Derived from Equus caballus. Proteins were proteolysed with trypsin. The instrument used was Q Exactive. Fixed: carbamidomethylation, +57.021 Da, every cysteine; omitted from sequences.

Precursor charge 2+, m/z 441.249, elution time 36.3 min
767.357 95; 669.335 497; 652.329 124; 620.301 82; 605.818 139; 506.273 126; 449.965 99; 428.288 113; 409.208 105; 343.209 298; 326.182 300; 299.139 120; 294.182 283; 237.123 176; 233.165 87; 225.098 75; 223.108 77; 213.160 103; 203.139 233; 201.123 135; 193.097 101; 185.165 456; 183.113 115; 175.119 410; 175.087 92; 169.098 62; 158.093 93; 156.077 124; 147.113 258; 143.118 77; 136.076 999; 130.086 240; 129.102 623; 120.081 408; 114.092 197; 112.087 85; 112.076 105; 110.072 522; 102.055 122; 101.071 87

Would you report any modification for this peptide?
Negative.

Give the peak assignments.
y1 +R	175.119
y3 +PA	343.209
y4 +Y	506.273
y5 +Y	669.335
b2 +IV	213.160
y1-NH3	158.093
y3-NH3	326.182
a2	185.165
immonium R-NH3	112.087
immonium Y	136.076

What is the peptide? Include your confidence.
* IVYYPAR [0.95]

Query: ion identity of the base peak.
The ion at m/z 136.076 is immonium Y, corresponding to the immonium ion of tyrosine.

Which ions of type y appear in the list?
y1, y3, y4 and y5.

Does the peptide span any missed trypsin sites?
No missed cleavages.

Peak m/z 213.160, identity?
The peak at m/z 213.160 comes from b2, that is, the first 2 residues (IV), charge 1+.